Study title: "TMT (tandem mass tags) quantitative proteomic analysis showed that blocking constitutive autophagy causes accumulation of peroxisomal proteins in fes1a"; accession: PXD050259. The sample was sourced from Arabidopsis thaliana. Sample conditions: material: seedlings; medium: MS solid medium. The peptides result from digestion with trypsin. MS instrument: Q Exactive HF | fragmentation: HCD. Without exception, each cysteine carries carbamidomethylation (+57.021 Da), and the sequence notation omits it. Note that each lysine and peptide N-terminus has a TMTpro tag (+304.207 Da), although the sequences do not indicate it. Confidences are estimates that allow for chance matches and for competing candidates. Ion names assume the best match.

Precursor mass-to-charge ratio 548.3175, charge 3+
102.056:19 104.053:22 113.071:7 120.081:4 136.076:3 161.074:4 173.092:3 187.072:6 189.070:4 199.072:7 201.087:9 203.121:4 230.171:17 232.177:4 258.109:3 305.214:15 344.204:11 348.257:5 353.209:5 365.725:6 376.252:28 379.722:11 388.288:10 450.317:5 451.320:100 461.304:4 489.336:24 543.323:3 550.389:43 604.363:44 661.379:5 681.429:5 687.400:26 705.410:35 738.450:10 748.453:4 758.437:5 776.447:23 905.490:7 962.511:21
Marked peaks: 451.32 -> y_1 +K; 550.39 -> y_2 +V; 681.43 -> y_3 +M; 738.45 -> y_4 +G; 376.25 -> b_1 +A; 489.34 -> b_2 +I; 604.36 -> b_3 +D; 705.41 -> b_4 +T; 776.45 -> b_5 +A; 905.49 -> b_6 +E; 962.51 -> b_7 +G; 687.40 -> b_4-H2O; 758.44 -> b_5-H2O; 348.26 -> a_1; 748.45 -> a_5; 161.07 -> int(GM-CO); 173.09 -> int(TA); 187.07 -> int(EG); 189.07 -> int(GM); 201.09 -> int(AE); 258.11 -> int(AEG); 102.06 -> imm(E); 104.05 -> imm(M); 305.21 -> tag ion
Match: AIDTAEGMVK
Posterior probability: 99%
Modified residues: only the fixed ones
Elemental formula: C59[13C]14H125N13[15N]4O22S
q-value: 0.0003